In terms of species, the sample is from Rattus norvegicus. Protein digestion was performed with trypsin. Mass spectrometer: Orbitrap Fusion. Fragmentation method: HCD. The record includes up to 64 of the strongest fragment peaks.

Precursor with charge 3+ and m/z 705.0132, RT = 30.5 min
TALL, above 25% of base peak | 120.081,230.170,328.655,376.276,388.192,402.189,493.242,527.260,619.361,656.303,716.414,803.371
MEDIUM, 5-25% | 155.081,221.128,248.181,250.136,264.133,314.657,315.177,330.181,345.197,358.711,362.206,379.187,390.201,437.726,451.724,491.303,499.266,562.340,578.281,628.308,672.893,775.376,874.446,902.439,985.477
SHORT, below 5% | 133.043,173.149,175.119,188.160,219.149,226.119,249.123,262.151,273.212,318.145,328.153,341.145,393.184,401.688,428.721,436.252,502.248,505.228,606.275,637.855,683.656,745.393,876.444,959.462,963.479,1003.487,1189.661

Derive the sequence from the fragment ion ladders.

The precursor ion at m/z 705.0132 carries charge 3+, so its neutral mass is 2112.018 Da.

For the y series, read from the C-terminus and start from water plus a proton (19.018):
y1 376.276: +357.258 = K(+229.16)
y2 491.303: +115.027 = D
y3 562.340: +71.037 = A
y4 619.361: +57.021 = G
y5 716.414: +97.053 = P
y6 876.444: +160.030 = C(+57.02)
y7 963.479: +87.035 = S
Mass difference, last y ion to MH+: 1149.55 = unidentified residues

In the b series, reading runs from the N-terminus and begins at a proton (1.007):
b1 390.201: +389.194 = C(+57.02) with the terminal +229.16
b2 527.260: +137.059 = H
b3 656.303: +129.043 = E
b4 803.371: +147.068 = F
b5 902.439: +99.068 = V
b6 1003.487: +101.048 = T

The complement of y 963.479 lies 147.07 from b 1003.487: F

(+229.16)-C(+57.02)HEFVTFSC(+57.02)PGADK(+229.16) is the matched peptide, and its calculated mass is 2112.017 Da.

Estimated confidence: 0.99
Annotated peaks:
m/z 120.081: imm F
m/z 133.043: imm C(cam)
m/z 155.081: int PG
m/z 221.128: int TF-CO
m/z 226.119: int PGA
m/z 230.170: cleaved tag
m/z 249.123: int TF
m/z 264.133: b_2²⁺
m/z 328.655: b_3²⁺
m/z 341.145: int PGAD
m/z 358.711: y_5²⁺
m/z 362.206: a_1
m/z 376.276: y_1
m/z 390.201: b_1
m/z 393.184: b_4-H2O²⁺
m/z 402.189: b_4²⁺
m/z 451.724: b_5²⁺
m/z 491.303: y_2
m/z 493.242: b_6-H2O²⁺
m/z 499.266: a_2
m/z 502.248: b_6²⁺
m/z 527.260: b_2
m/z 562.340: y_3
m/z 619.361: y_4
m/z 628.308: a_3
m/z 656.303: b_3
m/z 716.414: y_5
m/z 775.376: a_4
m/z 803.371: b_4
m/z 874.446: a_5
m/z 876.444: y_6
m/z 902.439: b_5
m/z 963.479: y_7
m/z 985.477: b_6-H2O
m/z 1003.487: b_6